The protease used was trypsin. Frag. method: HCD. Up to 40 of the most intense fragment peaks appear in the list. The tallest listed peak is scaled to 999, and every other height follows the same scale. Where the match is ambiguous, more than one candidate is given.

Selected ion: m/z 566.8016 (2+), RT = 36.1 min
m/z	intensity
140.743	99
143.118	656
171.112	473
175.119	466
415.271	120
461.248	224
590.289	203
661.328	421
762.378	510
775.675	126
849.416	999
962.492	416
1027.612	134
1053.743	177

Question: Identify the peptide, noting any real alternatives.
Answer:
- AVISTAETGAGR: 0.99

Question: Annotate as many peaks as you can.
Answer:
143.12 → a2
171.11 → b2
175.12 → y1
461.25 → y5
590.29 → y6
661.33 → y7
762.38 → y8
849.42 → y9
962.49 → y10

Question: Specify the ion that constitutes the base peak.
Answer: m/z 849.416 is assigned as y9, that is, the last 9 residues (STAETGAGR), charge 1+.

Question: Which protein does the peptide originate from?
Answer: Epidermal growth factor receptor kinase substrate 8-like protein 1 (EPS8L1, A0A9L0RE96), residues 199 to 210.

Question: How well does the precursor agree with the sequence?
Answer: Calc. m/z 566.8015, error +0.2 ppm.

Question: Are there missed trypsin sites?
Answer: Zero.